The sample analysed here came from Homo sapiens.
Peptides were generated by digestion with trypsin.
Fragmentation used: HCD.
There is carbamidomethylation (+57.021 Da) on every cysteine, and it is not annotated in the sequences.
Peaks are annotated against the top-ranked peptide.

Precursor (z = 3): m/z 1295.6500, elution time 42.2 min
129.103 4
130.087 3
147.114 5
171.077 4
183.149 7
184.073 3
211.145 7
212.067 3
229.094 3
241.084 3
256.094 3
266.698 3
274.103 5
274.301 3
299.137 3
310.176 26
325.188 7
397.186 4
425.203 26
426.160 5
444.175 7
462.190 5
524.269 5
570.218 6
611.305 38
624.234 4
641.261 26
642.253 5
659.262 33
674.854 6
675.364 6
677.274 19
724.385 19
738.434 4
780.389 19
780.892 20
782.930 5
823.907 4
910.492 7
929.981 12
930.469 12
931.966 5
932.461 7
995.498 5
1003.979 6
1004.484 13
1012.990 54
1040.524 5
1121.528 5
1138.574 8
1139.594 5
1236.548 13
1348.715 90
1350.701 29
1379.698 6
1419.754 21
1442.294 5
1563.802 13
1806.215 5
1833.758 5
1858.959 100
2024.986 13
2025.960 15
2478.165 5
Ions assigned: y1 147.114 | y2 310.176 | y3 425.203 | y4 524.269 | y5 611.305 | y6 724.385 | y8 910.492 | y10 1138.574 | y12 1348.715 | y12++ 674.854 | y13 1419.754 | y15 1563.802 | y20 2024.986 | y20++ 1012.990 | b9 932.461 | y1-H2O 129.103 | y1-NH3 130.087 | y10-NH3 1121.528 | y20-H2O++ 1003.979 | y20-NH3++ 1004.484 | b15-NH3++ 780.389 | internal PI-CO 183.149 | internal PI 211.145 | internal NN 229.094 | internal SDA-H2O 256.094 | internal SDA 274.103 | internal PIN 325.188 | b15-NH3++ isotope 780.892
Match: RSSLNSISSSDAKRSGVKTSGSEGSAPINNSVISVDYK
Conf.: probable, 90%
Other candidates: none found
Elemental formula: C160H270N50O62 | Calculated monoisotopic mass: 3883.9512 Da | Intensity explained: 53% | Backbone bonds with an ion: 13 of 37 | Protein match: Dual specificity calcium/calmodulin-dependent 3',5'-cyclic nucleotide phosphodiesterase 1C (PDE1C, Q14123) | Protein positions: 467-504 | Organism: Homo sapiens